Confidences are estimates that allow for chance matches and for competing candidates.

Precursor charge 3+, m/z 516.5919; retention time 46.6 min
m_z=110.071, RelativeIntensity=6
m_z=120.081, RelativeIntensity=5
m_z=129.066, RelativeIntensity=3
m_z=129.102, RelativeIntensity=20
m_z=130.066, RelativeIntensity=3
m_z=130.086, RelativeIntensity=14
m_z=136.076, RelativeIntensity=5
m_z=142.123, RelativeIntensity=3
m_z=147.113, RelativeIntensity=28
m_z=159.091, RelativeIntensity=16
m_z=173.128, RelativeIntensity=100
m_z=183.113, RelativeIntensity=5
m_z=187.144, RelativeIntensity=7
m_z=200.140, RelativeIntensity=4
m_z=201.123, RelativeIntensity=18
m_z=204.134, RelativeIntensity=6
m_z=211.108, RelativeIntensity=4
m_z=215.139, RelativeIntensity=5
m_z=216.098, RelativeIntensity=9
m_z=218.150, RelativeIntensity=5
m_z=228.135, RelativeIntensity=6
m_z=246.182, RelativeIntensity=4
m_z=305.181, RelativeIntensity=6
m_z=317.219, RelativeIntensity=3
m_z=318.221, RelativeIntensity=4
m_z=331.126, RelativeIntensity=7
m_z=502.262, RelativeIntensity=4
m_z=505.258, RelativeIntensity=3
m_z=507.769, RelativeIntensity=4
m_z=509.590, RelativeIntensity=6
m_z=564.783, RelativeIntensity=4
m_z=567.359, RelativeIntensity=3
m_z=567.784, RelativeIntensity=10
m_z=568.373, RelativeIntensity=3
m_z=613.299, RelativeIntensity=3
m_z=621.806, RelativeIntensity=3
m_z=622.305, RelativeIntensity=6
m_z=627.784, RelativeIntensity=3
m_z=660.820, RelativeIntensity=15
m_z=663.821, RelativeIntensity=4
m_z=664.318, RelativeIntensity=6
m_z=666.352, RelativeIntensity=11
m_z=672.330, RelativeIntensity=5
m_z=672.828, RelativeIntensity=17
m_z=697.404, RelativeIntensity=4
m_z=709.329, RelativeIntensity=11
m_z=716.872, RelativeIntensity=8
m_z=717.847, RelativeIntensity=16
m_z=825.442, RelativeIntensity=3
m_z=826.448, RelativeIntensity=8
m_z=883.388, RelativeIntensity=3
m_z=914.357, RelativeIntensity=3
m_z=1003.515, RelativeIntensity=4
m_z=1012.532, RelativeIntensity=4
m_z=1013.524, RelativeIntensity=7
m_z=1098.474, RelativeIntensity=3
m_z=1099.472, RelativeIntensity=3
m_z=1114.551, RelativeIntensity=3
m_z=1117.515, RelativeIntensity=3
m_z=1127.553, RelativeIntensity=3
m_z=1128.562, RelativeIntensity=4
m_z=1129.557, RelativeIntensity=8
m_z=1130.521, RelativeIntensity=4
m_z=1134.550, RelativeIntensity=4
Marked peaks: 147.113 y1; 129.102 y1-H2O; 672.828 b11++; 159.091 imm. W; 717.847 y12++; 660.820 y11++; 130.086 y1-NH3; 709.329 y12-NH3++; 567.784 y10++; 204.134 y2; 622.305 b10++; 305.181 y3; 664.318 b11-NH3++; 228.135 b2; 200.140 a2; 211.108 b2-NH3; 1134.550 y10; 1003.515 y9; 663.821 b11-H2O++; 502.262 y9++; 613.299 b10-H2O++; 505.258 y5; 1114.551 b9; 1117.515 y10-NH3
Leading candidate: LNWMNLRDAETGK
Reliability: firm
PTMs: none | Molecular formula: C66H106N20O21S | Calculated monoisotopic mass: 1546.7562 Da | Error: -1.5 ppm | Backbone bonds with an ion: 9 of 12 | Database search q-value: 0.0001 | Precursor neutral mass: 1546.754 Da | Residues the ladder does not order: N5-D8

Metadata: Species in the dataset: Homo sapiens and Mus musculus. Recorded for this sample: strain: C57BL/6; material: cerebellum; genotype: Sacs knockout; extract: whole tissue lysate (8 M urea); method: Orbitrap Exploris 480. Peptides were produced with trypsin as the protease. Which fragmentation method? HCD.